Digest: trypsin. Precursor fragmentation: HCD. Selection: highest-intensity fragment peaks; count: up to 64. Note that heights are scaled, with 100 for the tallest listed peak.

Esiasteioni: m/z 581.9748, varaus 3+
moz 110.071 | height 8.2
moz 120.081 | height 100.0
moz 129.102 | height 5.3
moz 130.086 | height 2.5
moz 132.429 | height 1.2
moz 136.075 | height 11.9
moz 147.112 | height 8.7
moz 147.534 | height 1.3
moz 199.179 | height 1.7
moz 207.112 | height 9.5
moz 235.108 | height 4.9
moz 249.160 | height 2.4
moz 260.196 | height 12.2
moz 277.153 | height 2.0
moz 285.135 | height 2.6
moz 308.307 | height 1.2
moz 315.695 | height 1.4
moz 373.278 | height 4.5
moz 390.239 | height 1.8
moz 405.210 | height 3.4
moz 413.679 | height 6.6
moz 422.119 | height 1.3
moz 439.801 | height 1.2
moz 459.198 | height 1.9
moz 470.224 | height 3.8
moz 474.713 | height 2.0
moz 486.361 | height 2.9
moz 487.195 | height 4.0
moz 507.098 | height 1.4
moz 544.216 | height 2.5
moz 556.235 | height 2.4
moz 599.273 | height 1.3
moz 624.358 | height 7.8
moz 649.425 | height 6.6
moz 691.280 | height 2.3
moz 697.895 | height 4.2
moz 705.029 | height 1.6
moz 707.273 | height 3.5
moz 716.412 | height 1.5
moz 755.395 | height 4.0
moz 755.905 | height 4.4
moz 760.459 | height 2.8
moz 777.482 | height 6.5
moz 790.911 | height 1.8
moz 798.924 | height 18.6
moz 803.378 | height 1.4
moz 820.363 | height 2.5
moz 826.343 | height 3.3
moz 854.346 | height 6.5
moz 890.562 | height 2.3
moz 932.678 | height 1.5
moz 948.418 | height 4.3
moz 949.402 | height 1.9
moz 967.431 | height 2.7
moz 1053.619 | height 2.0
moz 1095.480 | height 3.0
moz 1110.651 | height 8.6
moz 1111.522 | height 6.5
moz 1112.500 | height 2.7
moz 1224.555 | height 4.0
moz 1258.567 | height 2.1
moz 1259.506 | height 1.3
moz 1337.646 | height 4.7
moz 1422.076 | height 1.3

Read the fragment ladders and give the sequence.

From precursor m/z 581.9748 and charge 3+, the neutral mass comes to 1742.903 Da.

y ladder, read from the C-terminal end, beginning with water plus a proton (19.018):
y1 147.112: +128.094 = K
y2 260.196: +113.084 = L/I
y3 373.278: +113.082 = L/I
y4 486.361: +113.083 = L/I
y5 649.425: +163.064 = Y
y6 777.482: +128.057 = Q
y7 890.562: +113.080 = L/I
y8 1053.619: +163.057 = Y
y9 1110.651: +57.032 = G
Remaining mass between the last y ion and MH+: 633.26 = unidentified residues

b ladder from the N-terminus, baseline proton = 1.007:
b2 235.108: +234.101 = a mass that would fit A + Y, or F + S, or H + P
b 691.280: +456.172 = unidentified residues
b 854.346: +163.066 = Y
b 967.431: +113.085 = L/I
b 1095.480: +128.049 = Q

Given the precursor mass, the b ion at 235.108 and the y ion at 1110.651 break bonds that are 399.16 apart: unidentified residues

These steps get as far as [234.101][399.16]GYLQYLLLK, leaving the gaps open. Any L could be I.

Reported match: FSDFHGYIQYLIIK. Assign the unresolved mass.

234.101: FS, 234.100 by calculation
399.16: DFH, 399.154 by calculation
The whole peptide comes to 1742.903 Da, against 1742.903 measured.

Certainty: secure, 99%
Annotation:
imm(H)	110.071
imm(F)	120.081
y1-H2O	129.102
y1-NH3	130.086
imm(Y)	136.075
y1	147.112
a2	207.112
b2	235.108
internal-YI-CO	249.160
y2	260.196
internal-YI	277.153
internal-FH	285.135
y3	373.278
internal-YLI	390.239
internal-YIQ	405.210
y4	486.361
internal-SDFH	487.195
y10 2+	624.358
y5	649.425
b6	691.280
y11 2+	697.895
y12 2+	755.395
y6-NH3	760.459
y6	777.482
y13 2+	798.924
a7	826.343
b7	854.346
y7	890.562
b8-H2O	949.402
b8	967.431
y8	1053.619
b9	1095.480
y9	1110.651
b10	1258.567